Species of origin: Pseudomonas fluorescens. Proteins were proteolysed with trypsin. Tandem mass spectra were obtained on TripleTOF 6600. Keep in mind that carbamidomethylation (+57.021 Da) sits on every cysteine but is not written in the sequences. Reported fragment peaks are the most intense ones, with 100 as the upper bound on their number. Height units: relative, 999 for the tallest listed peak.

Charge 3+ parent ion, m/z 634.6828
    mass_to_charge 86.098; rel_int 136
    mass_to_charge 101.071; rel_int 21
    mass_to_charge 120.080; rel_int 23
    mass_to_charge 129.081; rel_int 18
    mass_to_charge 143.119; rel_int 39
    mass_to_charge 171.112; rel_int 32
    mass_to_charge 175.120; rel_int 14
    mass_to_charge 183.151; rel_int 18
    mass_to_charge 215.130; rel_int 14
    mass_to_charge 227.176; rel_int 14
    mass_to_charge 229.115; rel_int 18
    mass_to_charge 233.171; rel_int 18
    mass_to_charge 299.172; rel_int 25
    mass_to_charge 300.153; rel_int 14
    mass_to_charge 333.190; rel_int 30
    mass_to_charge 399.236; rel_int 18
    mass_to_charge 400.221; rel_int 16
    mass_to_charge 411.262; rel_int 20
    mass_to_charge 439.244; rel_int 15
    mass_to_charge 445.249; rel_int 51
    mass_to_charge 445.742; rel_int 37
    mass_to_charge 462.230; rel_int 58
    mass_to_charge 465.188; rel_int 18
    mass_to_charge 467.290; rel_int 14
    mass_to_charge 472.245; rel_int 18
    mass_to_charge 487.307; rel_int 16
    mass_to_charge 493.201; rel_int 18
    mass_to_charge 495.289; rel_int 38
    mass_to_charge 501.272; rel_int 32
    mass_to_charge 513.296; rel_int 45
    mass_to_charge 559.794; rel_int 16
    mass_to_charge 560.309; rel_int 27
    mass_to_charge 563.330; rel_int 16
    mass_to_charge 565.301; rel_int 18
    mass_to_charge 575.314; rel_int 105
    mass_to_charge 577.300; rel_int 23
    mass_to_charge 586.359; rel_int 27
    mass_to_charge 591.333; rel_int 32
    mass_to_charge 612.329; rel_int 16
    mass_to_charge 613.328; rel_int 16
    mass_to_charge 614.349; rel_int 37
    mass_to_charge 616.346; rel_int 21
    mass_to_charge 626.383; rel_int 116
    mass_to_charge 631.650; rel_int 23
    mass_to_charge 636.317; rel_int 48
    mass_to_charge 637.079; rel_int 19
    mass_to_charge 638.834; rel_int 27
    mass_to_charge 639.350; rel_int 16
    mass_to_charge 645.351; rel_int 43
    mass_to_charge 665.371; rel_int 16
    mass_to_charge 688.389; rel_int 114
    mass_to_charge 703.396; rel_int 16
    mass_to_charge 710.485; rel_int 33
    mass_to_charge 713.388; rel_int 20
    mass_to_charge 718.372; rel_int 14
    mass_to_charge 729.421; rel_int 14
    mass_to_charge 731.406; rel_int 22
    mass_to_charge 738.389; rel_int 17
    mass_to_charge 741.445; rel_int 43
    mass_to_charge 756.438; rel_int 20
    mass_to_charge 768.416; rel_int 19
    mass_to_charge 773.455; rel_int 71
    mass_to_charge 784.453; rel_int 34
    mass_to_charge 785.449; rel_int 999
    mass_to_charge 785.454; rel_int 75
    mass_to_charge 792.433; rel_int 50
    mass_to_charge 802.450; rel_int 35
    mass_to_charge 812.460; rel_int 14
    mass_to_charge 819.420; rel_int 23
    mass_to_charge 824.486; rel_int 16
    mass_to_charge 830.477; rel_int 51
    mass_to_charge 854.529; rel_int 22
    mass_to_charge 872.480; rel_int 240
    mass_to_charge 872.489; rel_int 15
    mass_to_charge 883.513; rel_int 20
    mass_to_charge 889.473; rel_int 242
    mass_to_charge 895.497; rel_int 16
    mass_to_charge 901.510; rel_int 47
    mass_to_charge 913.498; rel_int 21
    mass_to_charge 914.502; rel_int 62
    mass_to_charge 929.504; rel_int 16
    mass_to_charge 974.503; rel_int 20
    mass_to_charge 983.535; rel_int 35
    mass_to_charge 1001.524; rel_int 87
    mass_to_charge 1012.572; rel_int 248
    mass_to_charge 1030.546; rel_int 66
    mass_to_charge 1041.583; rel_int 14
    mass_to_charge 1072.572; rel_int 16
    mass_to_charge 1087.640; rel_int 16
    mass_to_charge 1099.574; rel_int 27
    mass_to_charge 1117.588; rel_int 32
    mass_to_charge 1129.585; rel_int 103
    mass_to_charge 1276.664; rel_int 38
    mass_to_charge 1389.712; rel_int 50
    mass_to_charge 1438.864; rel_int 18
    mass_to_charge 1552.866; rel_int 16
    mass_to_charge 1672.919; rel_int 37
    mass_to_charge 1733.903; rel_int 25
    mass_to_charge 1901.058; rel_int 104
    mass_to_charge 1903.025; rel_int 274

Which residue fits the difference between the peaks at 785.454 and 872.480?
The peaks are 87.026 apart, matching serine (S) with residue mass 87.032.

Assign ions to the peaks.
175.120  y1 +R
333.190  y3 +AS
462.230  y4 +E
575.314  y5 +L
688.389  y6 +L
785.454  y7 +P
872.480  y8 +S
1001.524  y9 +E
501.272  y9++
1072.572  y10 +A
1129.585  y11 +G
565.301  y11++
1276.664  y12 +F
638.834  y12++
1389.712  y13 +L
802.450  y15++ +TL
171.112  b2 +AV
299.172  b3 +Q
400.221  b4 +T
513.296  b5 +L
626.383  b6 +L
773.455  b7 +F
830.477  b8 +G
901.510  b9 +A
1030.546  b10 +E
1117.588  b11 +S
768.416  y7-NH3
983.535  y9-H2O
495.289  b5-H2O
756.438  b7-NH3
812.460  b8-H2O
883.513  b9-H2O
1099.574  b11-H2O
143.119  a2
411.262  internal SPLL
86.098  imm(L/I)
101.071  imm(Q)
120.080  imm(F)

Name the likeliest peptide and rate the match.
AVQTLLFGAESPLLEASR
Estimated probability: 99%
Close rivals: none close